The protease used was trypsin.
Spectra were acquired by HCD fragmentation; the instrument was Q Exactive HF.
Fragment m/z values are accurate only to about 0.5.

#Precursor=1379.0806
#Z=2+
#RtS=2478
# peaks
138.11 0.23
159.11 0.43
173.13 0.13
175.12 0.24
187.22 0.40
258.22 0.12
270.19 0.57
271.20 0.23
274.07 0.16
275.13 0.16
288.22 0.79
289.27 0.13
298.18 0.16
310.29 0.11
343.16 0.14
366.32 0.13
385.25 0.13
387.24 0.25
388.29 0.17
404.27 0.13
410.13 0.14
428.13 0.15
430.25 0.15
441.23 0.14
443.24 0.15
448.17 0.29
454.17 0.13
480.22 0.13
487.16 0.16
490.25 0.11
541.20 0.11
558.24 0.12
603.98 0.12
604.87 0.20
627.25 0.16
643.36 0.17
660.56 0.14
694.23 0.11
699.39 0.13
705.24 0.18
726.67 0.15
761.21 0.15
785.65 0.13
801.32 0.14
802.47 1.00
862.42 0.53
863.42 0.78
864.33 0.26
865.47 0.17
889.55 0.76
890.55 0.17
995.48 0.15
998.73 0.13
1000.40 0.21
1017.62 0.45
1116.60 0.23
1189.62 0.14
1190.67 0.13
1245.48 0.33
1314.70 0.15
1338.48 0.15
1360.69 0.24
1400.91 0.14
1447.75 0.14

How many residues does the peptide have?
The peptide has 27 residues.

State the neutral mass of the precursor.
The calculation (m/z − 1.00728) × 2 returns 2756.147 Da.

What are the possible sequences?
{"MGSDGESDQASGTSSDEVQSPTGVC[Carbamidomethyl]LR": 0.98}

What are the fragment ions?
802.47 (y7), 288.22 (y2), 889.55 (y8), 270.19 (y2-H2O), 1017.62 (y9), 1245.48 (y11), 448.17 (b5 or y3), 175.12 (y1), 1360.69 (y12), 1116.60 (y10), 705.24 (y6), 430.25 (y3-H2O or b5-H2O), 761.21 (b8-H2O), 1447.75 (y13)

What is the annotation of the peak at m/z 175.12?
The ion observed at m/z 175.12 is y1. It represents the last residue (R), charge 1+.